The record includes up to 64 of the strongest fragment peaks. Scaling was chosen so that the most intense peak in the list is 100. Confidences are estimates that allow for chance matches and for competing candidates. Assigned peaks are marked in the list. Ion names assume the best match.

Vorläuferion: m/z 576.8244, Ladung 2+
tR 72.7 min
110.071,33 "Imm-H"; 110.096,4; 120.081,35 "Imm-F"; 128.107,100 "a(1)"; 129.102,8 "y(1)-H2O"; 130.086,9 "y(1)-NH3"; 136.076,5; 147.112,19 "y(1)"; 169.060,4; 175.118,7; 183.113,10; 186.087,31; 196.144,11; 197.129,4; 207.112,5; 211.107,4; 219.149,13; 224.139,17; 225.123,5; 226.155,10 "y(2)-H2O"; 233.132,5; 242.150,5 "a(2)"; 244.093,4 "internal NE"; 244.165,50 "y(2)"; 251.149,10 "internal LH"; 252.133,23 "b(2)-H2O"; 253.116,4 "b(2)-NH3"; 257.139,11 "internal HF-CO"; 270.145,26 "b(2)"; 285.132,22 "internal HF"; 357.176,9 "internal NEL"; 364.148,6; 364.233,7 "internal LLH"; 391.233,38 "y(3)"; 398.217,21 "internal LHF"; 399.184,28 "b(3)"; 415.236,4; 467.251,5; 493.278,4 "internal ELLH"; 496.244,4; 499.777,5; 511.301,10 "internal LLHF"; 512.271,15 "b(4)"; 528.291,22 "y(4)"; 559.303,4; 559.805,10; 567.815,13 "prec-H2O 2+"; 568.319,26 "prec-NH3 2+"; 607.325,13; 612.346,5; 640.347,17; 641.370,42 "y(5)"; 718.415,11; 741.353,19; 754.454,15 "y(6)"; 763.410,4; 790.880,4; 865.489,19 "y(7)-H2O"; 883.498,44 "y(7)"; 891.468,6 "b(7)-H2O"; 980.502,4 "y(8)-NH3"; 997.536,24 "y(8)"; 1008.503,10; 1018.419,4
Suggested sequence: [Acetyl]-LNELLHFPK
Conf.: high
Chemical formula: C55H85N13O14
Precursor error: +0.3 ppm
Intensity explained: 74%
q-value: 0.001
Stretches of unproven order: none

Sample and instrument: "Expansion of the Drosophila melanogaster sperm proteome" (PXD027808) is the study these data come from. The sample was obtained from Drosophila melanogaster. The protease here was trypsin. Instrument = Q Exactive.